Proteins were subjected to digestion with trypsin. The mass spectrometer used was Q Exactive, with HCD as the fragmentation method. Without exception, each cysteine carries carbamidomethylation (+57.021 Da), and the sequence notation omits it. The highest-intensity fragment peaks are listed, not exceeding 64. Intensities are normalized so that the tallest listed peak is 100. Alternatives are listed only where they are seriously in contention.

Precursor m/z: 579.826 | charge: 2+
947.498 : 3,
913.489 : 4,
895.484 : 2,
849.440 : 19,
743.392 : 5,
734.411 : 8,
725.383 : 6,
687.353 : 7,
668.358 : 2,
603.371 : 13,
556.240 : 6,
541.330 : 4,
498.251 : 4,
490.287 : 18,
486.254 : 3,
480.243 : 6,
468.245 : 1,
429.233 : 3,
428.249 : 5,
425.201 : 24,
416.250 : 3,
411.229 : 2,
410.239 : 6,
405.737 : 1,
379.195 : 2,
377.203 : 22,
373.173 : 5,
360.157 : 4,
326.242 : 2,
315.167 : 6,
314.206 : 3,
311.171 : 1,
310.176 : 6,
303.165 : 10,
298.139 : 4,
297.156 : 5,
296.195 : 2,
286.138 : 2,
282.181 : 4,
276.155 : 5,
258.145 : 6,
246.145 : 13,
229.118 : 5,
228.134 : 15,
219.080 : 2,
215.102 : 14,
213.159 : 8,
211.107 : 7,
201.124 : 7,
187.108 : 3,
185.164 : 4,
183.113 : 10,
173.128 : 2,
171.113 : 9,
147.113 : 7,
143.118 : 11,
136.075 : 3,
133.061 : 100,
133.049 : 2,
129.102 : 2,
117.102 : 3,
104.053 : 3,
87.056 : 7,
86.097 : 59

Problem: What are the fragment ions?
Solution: 133.061 [y1 +N] | 246.145 [y2 +L] | 303.165 [y3 +G] | 416.250 [y4 +I] | 228.134 [b2 +VQ] | 315.167 [b3 +S] | 428.249 [b4 +L] | 541.330 [b5 +I] | 743.392 [b7 +DS] | 913.489 [b9 +IG] | 229.118 [y2-NH3] | 286.138 [y3-NH3] | 486.254 [y5-NH3] | 211.107 [b2-NH3] | 297.156 [b3-H2O] | 298.139 [b3-NH3] | 410.239 [b4-H2O] | 411.229 [b4-NH3] | 725.383 [b7-H2O] | 895.484 [b9-H2O] | 143.118 [internal IG-CO] | 171.113 [internal IG] | 173.128 [internal SL-CO] | 183.113 [internal SL-H2O] | 201.124 [internal SL] | 258.145 [internal SIG] | 296.195 [internal SLI-H2O] | 314.206 [internal SLI] | 373.173 [internal DSIG] | 429.233 [internal SLID] | 86.097 [immonium L/I] | 87.056 [immonium N]

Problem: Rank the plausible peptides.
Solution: VQSLIDSIGLN
ID confidence: 90%
Competing matches: none

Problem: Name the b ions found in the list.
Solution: b2, b3, b4, b5, b7 and b9.